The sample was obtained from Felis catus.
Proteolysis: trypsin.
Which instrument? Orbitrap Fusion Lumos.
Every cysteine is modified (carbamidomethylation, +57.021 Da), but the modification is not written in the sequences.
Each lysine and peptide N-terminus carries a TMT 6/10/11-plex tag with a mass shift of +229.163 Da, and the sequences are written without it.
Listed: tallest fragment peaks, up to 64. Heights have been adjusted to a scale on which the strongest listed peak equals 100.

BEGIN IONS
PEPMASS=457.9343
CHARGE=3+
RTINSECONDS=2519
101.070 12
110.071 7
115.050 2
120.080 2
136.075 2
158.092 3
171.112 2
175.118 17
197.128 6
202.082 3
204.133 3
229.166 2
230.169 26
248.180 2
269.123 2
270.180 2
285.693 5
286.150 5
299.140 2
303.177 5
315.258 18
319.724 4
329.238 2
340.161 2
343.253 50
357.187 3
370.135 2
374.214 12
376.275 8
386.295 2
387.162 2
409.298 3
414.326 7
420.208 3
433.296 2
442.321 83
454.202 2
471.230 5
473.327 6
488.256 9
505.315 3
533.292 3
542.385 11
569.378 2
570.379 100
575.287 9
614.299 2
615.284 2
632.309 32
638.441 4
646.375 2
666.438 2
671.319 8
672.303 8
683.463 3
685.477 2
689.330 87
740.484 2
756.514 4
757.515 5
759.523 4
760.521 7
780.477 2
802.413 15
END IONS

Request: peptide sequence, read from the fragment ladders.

The precursor m/z of 457.9343 at charge 3+ translates to a neutral mass of 1370.781 Da.

From a start of water plus a proton (19.018), the y ions read from the C-terminal end:
y1 175.118: +156.100 = R
y2 303.177: +128.059 = Q
y3 374.214: +71.037 = A
y4 488.256: +114.042 = N
y5 575.287: +87.031 = S
y6 632.309: +57.022 = G
y7 689.330: +57.021 = G
y8 802.413: +113.083 = L/I
Final y -> MH+: 569.38 = a gap that this step does not resolve

b series read N-terminus first; origin at a proton (1.007):
b1 343.253: +342.246 = L/I with the terminal +229.16
b2 442.321: +99.068 = V
b3 570.379: +128.058 = Q
b4 683.463: +113.084 = L/I
b5 740.484: +57.021 = G

The match is IVQIGGSNAQR (calculated mass 1370.783 Da). Telling L from I takes more than these masses.

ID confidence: very strong, 99%
Annotation:
mz,ion
101.070,Imm-Q
115.050,internal GG
158.092,y1-17
171.112,internal IG
175.118,y1
202.082,internal SN
230.169,whole tag
286.150,y2-17
303.177,y2
315.258,a1
343.253,b1
357.187,y3-17
374.214,y3
414.326,a2
442.321,b2
471.230,y4-17
488.256,y4
542.385,a3
570.379,b3
575.287,y5
614.299,y6-18
615.284,y6-17
632.309,y6
666.438,b4-17
671.319,y7-18
672.303,y7-17
683.463,b4
689.330,y7
740.484,b5
780.477,b6-17
802.413,y8